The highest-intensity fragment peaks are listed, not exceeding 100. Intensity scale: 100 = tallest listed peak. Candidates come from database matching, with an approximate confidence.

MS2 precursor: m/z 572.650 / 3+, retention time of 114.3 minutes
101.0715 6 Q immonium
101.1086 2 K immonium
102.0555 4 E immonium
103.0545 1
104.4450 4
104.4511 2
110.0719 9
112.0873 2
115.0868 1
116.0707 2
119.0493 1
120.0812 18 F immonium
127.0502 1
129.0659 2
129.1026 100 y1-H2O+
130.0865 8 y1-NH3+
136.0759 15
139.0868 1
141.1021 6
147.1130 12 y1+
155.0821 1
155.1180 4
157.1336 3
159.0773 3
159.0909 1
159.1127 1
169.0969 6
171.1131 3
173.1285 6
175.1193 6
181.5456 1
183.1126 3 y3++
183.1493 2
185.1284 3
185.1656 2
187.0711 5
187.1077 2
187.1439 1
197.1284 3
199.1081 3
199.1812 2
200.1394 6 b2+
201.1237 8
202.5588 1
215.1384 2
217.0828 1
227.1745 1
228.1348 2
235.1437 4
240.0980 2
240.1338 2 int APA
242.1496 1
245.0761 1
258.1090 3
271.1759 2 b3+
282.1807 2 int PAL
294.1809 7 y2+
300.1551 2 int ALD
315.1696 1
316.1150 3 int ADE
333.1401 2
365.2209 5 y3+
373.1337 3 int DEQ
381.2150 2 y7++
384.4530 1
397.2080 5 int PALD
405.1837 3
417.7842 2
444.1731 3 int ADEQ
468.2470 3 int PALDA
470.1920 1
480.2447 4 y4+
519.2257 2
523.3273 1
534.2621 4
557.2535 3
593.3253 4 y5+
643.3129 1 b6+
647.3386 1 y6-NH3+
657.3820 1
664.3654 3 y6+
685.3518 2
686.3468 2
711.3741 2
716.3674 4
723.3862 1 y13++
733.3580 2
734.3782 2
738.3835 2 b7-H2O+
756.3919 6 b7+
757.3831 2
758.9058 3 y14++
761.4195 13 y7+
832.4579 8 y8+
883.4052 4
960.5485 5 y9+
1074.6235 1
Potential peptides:
#1 AKADEQLKAPALDAFK 0.99
PTMs: none
Formula: C77H126N20O24
Backbone bonds with an ion: 12 of 15
Protein: Pyruvate dehydrogenase E1 component (aceE, A0ABR4RFW5)
Residues: 478-493
Protein's organism: Bordetella bronchiseptica
Order not shown by the fragments: A1-K2, D4-Q6

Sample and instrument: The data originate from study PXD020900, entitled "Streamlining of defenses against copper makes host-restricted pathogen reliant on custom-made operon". Sample origin: Bordetella bronchiseptica. Recorded for this sample: material: cells; medium: Stainer-Scholte medium. Protein cleavage by trypsin. Measurements were performed with Q Exactive as the instrument.